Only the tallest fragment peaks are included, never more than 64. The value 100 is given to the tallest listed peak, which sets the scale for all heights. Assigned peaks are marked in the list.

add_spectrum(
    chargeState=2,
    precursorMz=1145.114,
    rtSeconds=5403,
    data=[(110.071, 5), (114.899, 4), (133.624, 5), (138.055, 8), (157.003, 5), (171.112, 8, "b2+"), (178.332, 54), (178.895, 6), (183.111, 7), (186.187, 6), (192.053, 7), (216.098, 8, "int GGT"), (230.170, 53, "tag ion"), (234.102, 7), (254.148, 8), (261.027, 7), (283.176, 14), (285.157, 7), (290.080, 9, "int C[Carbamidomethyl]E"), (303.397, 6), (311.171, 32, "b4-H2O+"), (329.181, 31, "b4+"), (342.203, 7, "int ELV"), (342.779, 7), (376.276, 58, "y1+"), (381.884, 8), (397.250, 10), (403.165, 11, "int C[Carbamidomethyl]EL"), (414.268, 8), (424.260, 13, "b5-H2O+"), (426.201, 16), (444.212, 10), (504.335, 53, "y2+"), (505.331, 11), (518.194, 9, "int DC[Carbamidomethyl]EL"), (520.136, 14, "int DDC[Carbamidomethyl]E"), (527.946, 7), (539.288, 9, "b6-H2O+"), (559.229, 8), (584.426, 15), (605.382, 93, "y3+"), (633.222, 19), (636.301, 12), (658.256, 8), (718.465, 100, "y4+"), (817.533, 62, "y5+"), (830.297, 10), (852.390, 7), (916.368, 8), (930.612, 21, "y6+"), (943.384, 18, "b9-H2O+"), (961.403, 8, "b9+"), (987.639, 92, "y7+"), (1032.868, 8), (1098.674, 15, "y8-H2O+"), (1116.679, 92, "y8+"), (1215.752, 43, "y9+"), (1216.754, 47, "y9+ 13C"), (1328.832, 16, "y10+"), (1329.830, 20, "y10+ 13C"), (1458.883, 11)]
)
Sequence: LGGTIDDC[Carbamidomethyl]ELVEGLVLTQK[TMT6plex], 99%
Modifications: carbamidomethylation on C8 and a TMT 6/10/11-plex tag on K19
Chemical formula: C96[13C]4H170N23[15N]O34S
Share of listed intensity explained: 74%
Backbone bonds with an ion: 12 of 18
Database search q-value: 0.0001
From protein: T-complex protein 1 subunit delta (CCT4, P50991)
Residues: 214-232
Organism: Homo sapiens
Measured neutral mass: 2288.213 Da
Order not fixed by the main ion series: L1-G2, G3-T4, I5-E9

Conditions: Sample source (organism): Homo sapiens. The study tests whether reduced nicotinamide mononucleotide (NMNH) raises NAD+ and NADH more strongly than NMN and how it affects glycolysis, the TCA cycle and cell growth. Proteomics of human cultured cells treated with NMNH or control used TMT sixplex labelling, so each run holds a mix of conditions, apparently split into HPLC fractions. Experimental condition: material: cultured cells. For digestion, trypsin was used. Fragmentation by HCD; spectra measured on Orbitrap Fusion Lumos.